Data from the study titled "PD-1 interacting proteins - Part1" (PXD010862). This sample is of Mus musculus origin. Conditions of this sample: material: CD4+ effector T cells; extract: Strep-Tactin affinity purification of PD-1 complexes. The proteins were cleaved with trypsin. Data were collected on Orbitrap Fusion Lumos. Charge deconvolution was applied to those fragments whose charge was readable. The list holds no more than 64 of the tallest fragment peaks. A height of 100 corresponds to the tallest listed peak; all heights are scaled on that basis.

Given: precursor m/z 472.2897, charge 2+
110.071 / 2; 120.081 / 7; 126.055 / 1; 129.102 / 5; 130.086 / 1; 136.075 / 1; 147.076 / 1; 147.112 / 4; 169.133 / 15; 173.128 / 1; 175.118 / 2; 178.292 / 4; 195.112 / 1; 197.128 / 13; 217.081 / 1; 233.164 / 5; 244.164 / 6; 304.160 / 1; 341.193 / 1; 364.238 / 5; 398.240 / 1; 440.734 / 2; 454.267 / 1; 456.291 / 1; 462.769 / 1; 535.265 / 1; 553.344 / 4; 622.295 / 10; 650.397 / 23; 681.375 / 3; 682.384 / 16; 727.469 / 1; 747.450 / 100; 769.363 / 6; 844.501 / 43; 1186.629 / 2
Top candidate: VPPPPPALR 55%; else VPPPPPIAR 30%; else VPPPPLAPR 10%
More than one peptide fits the precursor and some of the fragments.
Neutral mass: 942.565 Da
Fragment assignments for the first candidate: 747.450: y7, 844.501: y8, 650.397: y6, 169.133: a2, 197.128: b2, 553.344: y5, 175.118: y1, 195.112: internal-PP, 456.291: y4